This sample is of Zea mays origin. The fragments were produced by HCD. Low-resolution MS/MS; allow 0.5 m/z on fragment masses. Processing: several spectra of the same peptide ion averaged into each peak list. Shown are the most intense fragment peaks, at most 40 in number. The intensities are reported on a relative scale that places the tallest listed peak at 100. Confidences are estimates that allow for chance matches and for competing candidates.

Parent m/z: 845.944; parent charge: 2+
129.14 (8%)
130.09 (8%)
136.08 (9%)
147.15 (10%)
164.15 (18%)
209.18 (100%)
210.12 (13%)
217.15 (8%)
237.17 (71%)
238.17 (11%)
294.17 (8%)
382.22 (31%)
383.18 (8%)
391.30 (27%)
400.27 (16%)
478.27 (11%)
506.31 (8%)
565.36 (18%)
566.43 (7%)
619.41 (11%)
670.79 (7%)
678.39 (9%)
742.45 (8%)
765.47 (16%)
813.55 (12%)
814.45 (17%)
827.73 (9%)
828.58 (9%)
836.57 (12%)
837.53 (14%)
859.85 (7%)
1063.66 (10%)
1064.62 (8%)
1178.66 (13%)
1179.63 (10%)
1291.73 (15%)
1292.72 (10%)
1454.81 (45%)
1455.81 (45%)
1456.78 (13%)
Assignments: {"147.15": "y1+ +K", "294.17": "y2+ +F", "391.30": "y3+ +P", "478.27": "y4+ +S", "565.36": "y5+ +S", "678.39": "y6+ +I", "765.47": "y7+ +S", "836.57": "y8+ +A", "1063.66": "y10+ +NL", "1178.66": "y11+ +D", "1291.73": "y12+ +I", "1454.81": "y13+ +Y", "237.17": "b2+ +HV", "400.27": "b3+ +Y", "742.45": "b6+ +IDN", "129.14": "y1-H2O+", "382.22": "b3-H2O+", "209.18": "a2+", "136.08": "Y immonium", "383.18": "b3-H2O+ isotope", "566.43": "y5+ isotope", "1064.62": "y10+ isotope", "1179.63": "y11+ isotope", "1292.72": "y12+ isotope", "1455.81": "y13+ isotope"}
Best candidate: HVYIDNLASISSPFK
Confidence: firm, 99%
Chemical formula: C78H119N19O23
Monoisotopic mass: 1689.8726 Da
Share of listed intensity explained: 76%